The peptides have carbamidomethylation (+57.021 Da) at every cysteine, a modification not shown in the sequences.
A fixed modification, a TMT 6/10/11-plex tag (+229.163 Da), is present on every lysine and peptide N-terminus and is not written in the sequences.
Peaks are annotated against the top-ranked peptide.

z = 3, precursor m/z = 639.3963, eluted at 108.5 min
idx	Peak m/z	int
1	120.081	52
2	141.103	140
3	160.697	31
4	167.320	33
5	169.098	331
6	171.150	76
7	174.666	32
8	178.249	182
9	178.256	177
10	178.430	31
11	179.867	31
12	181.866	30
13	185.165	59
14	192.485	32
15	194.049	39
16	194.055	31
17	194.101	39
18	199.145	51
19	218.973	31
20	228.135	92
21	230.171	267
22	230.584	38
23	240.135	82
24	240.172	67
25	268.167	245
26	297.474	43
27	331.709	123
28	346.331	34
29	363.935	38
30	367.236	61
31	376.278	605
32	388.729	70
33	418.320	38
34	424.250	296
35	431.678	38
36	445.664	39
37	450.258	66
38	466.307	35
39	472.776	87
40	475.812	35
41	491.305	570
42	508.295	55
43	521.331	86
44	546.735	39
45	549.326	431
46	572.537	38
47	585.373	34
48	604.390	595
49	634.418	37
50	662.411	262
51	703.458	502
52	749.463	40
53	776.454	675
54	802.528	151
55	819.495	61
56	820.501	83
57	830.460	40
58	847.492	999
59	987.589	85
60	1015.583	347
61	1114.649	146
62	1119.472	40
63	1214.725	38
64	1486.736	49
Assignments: y1 +K = 376.28; y2 +D = 491.31; y3 +L = 604.39; y4 +V = 703.46; y5 +V = 802.53; b2 +YG = 450.26; b3 +V = 549.33; b4 +I = 662.41; b5 +N = 776.45; b6 +A = 847.49; b8 +PA = 1015.58; b9 +V = 1114.65; b6-NH3 = 830.46; a3 = 521.33; a4 = 634.42; a6 = 819.50; a8 = 987.59; int(AP-CO) = 141.10; int(AP) = 169.10; int(VV-CO) = 171.15; int(VV) = 199.15; int(IN) = 228.14; int(APA) = 240.14; int(PAV) = 268.17; int(PAVV) = 367.24; int(PAVVV) = 466.31; tag ion = 230.17
Best match: YGVINAPAVVVLDK
Chance of being right: 99%
Next best: -
Calculated monoisotopic mass: 1915.1548 Da; Matched intensity: 76%; Bonds covered: 11 of 13; Protein: FAD-dependent pyridine nucleotide-disulphide oxidoreductase (Dhaf_0860, B8FX37); Organism: Desulfitobacterium hafniense; Residues the ladder does not order: Y1-G2, P7-A8

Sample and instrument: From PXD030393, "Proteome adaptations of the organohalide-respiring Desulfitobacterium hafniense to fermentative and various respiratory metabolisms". The sample was sourced from Desulfitobacterium hafniense DCB-2. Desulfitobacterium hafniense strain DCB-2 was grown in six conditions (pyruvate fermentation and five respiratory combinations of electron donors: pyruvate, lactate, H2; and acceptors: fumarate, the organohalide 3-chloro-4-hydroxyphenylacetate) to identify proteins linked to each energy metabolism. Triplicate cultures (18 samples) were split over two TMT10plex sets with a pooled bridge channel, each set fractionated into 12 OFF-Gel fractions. Sample details: strain: DCB-2; material: cells; extract: OFF-Gel peptide fraction; fraction: 04. Protease for the digest: trypsin. Fragment spectra were generated by HCD and measured on Orbitrap Fusion Lumos.